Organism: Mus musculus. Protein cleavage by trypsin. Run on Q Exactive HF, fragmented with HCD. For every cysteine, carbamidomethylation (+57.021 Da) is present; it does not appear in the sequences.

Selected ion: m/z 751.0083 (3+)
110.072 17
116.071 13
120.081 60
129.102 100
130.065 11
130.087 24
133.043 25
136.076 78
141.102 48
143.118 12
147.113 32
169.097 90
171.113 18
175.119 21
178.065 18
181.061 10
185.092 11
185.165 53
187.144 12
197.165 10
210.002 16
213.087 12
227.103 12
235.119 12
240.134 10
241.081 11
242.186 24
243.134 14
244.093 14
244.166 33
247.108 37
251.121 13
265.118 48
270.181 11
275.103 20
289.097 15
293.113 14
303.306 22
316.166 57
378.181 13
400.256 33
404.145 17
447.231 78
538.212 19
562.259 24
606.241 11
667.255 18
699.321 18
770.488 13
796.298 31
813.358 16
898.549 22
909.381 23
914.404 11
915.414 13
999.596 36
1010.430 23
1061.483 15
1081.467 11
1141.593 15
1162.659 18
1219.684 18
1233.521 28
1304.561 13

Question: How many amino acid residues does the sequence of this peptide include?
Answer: The peptide has 21 residues.

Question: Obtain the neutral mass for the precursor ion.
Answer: 2250.003 Da, obtained as 3 × (m/z − 1.00728).

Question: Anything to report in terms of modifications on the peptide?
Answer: Yes, it carries deamidation on N16.

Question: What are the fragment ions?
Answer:
ion	m/z
y1 +R	175.119
y5	447.231
y6 +N[Deamidated]	562.259
y7 +H	699.321
y8 +N	813.358
y9 +T	914.404
y10 +F	1061.483
y12 +GD	1233.521
y13 +A	1304.561
b19++	1010.430
a2	185.165
AGD internal	244.093
PAF internal	316.166
imm. H	110.072
imm. F	120.081
imm. C(cam)	133.043
y9 iso1	915.414

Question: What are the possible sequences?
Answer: VIPAFMCQAGDFTNHN[Deamidated]GTGGR, confident, 99%

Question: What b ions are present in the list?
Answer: b19.

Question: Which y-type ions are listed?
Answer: y1, y5, y6, y7, y8, y9, y10, y12 and y13.